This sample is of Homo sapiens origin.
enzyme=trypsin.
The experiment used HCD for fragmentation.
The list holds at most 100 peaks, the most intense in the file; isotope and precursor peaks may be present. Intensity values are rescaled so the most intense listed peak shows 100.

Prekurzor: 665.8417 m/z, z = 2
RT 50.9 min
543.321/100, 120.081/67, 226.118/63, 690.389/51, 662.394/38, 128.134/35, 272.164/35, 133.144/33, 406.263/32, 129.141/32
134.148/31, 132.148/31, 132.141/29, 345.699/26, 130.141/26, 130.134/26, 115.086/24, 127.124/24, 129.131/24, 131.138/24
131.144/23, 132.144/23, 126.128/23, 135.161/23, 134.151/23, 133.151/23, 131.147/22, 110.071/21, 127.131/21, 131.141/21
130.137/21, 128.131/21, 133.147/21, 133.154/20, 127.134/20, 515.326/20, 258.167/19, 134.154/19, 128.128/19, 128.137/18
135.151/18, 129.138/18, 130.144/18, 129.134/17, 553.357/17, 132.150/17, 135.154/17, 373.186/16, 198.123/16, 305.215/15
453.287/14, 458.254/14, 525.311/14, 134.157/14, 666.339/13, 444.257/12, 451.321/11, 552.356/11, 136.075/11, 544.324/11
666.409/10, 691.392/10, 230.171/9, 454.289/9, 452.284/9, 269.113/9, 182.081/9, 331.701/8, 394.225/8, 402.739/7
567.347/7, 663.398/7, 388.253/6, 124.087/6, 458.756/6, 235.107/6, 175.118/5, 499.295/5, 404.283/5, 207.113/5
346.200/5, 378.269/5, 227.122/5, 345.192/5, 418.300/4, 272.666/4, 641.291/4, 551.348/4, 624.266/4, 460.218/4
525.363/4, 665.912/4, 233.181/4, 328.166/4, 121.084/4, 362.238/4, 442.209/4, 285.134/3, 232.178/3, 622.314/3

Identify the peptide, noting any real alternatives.
* [TMTpro]-THFPQFSY	99%

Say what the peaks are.
182.081 y1, 269.113 y2, 641.291 y5, 406.263 b1, 543.321 b2, 690.389 b3, 394.225 b4²⁺, 458.254 b5²⁺, 624.266 y5-NH3, 525.311 b2-H2O, 378.269 a1, 515.326 a2, 662.394 a3, 198.123 int. PQ-CO, 207.113 int. FS-CO, 226.118 int. PQ, 235.107 int. FS, 285.134 int. HF, 373.186 int. FPQ, 460.218 int. PQFS, 110.071 imm(H), 120.081 imm(F), 136.075 imm(Y), 305.215 intact tag, 126.128 tag reporter, 127.124 tag reporter, 127.131 tag reporter, 127.134 tag reporter, 128.128 tag reporter, 128.131 tag reporter, 128.134 tag reporter, 128.137 tag reporter, 129.131 tag reporter, 129.134 tag reporter, 129.138 tag reporter, 129.141 tag reporter, 130.134 tag reporter, 130.137 tag reporter, 130.141 tag reporter, 130.144 tag reporter, 131.138 tag reporter, 131.141 tag reporter, 131.144 tag reporter, 131.147 tag reporter, 132.141 tag reporter, 132.144 tag reporter, 132.148 tag reporter, 132.150 tag reporter, 133.144 tag reporter, 133.147 tag reporter, 133.151 tag reporter, 133.154 tag reporter, 134.148 tag reporter, 134.151 tag reporter, 134.154 tag reporter, 134.157 tag reporter, 135.151 tag reporter, 135.154 tag reporter, 135.161 tag reporter, 121.084 imm(F) M+1, 227.122 int. PQ M+1, 458.756 b5²⁺ M+1, 544.324 b2 M+1, 663.398 a3 M+1, 691.392 b3 M+1